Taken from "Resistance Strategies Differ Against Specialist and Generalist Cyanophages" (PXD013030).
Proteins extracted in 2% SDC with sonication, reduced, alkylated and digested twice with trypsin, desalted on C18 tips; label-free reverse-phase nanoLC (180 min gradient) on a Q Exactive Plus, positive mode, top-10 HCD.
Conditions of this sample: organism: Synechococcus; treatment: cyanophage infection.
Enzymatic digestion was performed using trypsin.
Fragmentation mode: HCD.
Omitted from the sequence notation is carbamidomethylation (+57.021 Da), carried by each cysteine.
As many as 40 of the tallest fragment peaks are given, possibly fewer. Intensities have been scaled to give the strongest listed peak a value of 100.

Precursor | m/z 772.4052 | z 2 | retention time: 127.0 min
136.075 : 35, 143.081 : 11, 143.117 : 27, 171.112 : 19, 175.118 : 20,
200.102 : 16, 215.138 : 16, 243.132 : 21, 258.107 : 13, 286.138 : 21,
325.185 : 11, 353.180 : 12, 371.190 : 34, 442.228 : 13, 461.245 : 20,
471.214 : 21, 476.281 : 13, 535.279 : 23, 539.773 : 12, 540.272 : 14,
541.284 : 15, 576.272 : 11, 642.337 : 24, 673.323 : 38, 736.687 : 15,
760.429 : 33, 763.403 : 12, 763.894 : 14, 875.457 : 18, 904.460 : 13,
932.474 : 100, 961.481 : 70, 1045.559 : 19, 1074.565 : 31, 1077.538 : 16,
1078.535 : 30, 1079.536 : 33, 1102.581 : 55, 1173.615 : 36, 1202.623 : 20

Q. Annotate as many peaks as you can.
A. [(143.117, "int(GL-CO)"), (171.112, "int(GL)"), (175.118, "y1"), (200.102, "int(QA)"), (215.138, "a2"), (243.132, "b2"), (258.107, "int(EQ)"), (286.138, "int(LGD)"), (353.180, "b3-H2O"), (371.190, "b3"), (442.228, "b4"), (476.281, "y4"), (642.337, "y14-H2O++"), (760.429, "y8"), (763.403, "p-H2O++"), (763.894, "p-NH3++"), (875.457, "y9"), (932.474, "y10"), (1045.559, "y11"), (1102.581, "y12"), (1173.615, "y13")]

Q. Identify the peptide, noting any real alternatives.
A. LEQAGLGDGGGITTVR, probability 99%
Likely co-fragmented peptide: AAAEGAIGSYIHTGAR/2 at m/z 772.89, with b2 143.081, b6 471.214, y5 541.284, y8 904.460, y9 961.481, y10 1074.565, y12 1202.623